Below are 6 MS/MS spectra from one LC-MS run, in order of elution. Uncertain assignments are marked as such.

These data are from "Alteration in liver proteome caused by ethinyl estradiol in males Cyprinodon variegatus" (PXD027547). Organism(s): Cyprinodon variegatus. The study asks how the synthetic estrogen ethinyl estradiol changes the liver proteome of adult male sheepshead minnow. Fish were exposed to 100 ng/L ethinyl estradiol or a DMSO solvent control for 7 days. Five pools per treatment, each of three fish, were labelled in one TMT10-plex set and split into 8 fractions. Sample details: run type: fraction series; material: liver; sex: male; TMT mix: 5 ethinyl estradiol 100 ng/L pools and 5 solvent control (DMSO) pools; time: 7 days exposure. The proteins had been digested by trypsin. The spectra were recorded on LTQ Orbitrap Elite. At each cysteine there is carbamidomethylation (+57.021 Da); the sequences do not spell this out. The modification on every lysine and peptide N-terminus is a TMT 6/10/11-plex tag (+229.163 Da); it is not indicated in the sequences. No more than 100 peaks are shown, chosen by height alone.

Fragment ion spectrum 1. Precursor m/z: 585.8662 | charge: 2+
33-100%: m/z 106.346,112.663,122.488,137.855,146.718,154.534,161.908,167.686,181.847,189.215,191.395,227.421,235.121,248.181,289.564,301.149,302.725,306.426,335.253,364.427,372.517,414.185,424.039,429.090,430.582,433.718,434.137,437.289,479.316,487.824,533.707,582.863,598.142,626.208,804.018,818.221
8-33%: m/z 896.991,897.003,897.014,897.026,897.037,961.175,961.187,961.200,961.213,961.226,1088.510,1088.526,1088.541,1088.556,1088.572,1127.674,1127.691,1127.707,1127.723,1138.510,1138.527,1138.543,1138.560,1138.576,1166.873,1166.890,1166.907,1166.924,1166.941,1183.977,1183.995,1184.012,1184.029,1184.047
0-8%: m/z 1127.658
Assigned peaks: no ion series assigned
First choice: none found

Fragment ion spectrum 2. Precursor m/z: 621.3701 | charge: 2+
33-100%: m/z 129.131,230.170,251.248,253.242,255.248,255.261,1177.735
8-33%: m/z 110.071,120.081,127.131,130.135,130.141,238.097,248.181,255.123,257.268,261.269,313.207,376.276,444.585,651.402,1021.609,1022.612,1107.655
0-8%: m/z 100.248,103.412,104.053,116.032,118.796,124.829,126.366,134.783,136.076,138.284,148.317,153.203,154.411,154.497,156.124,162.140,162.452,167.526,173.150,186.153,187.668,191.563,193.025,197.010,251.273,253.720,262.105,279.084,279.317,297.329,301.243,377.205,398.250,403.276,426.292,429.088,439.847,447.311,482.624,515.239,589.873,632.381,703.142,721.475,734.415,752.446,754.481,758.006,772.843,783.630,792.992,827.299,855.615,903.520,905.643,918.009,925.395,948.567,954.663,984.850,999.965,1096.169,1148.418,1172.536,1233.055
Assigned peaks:
104.053 → imm. M
120.081 → imm. F
127.131 → reporter ion
129.131 → reporter ion
130.135 → reporter ion
130.141 → reporter ion
230.170 → cleaved tag
376.276 → y1
377.205 → b1
426.292 → b2-CH4SO
447.311 → y2
651.402 → y4
752.446 → y5
First choice: M(ox)LTGFAK - leaning

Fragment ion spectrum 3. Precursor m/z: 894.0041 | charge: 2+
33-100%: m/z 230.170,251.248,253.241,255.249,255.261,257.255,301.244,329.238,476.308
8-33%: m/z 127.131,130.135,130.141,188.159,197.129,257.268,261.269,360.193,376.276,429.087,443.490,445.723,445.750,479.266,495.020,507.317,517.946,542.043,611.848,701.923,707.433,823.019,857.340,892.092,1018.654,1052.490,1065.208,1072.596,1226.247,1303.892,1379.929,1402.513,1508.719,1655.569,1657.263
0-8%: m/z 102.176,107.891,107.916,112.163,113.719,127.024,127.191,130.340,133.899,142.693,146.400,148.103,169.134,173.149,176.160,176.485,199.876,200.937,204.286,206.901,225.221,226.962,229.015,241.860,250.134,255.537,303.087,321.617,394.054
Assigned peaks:
127.131 → reporter ion
130.135 → reporter ion
130.141 → reporter ion
230.170 → cleaved tag
301.244 → a1
329.238 → b1
376.276 → y1
476.308 → b2
507.317 → y2
707.433 → y4
First choice: VFPVYMNSLMK - leaning

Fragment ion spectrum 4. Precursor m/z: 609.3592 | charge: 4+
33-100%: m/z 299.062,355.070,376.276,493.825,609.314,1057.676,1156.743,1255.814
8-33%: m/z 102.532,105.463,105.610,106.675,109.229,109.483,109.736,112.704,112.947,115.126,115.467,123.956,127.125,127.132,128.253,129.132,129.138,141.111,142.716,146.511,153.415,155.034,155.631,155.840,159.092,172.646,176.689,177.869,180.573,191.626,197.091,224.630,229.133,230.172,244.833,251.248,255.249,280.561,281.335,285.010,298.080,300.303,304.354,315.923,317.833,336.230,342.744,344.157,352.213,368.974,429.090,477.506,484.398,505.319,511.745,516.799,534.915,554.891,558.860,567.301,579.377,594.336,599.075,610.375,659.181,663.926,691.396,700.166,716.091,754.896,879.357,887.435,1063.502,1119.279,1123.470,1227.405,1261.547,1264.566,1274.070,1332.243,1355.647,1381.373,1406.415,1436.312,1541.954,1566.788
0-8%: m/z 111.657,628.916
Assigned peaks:
127.125 → reporter ion
127.132 → reporter ion
129.132 → reporter ion
129.138 → reporter ion
159.092 → imm. W
230.172 → cleaved tag
336.230 → b2-NH3++
376.276 → y1
493.825 → b5++
505.319 → y2
663.926 → b9++
691.396 → y3
1057.676 → b6
1156.743 → b7
1255.814 → b8
First choice: KTNLAAVVAAMSQWEK - fairly confident

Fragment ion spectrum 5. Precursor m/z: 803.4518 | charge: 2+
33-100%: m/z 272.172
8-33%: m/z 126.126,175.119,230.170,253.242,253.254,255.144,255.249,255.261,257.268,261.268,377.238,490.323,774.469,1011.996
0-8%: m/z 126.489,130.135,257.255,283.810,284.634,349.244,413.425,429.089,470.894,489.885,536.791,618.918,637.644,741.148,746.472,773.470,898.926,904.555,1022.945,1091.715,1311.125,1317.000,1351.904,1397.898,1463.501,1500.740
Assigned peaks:
126.126 → reporter ion
130.135 → reporter ion
175.119 → y1
230.170 → cleaved tag
255.144 → y2-NH3
272.172 → y2
349.244 → a1
377.238 → b1
490.323 → b2
746.472 → a5
774.469 → b5
First choice: FLLGNLQGFDPR - fairly confident

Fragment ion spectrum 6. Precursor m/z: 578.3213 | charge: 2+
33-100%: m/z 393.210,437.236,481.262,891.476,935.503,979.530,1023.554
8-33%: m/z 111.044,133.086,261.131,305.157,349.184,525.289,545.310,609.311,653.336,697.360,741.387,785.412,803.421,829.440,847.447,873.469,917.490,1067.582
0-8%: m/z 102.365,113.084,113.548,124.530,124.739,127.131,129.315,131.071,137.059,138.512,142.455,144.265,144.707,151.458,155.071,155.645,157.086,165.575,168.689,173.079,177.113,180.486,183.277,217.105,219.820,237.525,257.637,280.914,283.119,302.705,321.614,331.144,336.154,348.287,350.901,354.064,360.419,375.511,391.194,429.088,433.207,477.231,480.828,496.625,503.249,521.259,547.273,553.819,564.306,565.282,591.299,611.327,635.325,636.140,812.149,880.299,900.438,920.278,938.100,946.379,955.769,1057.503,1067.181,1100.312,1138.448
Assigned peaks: no ion series assigned
First choice: unassigned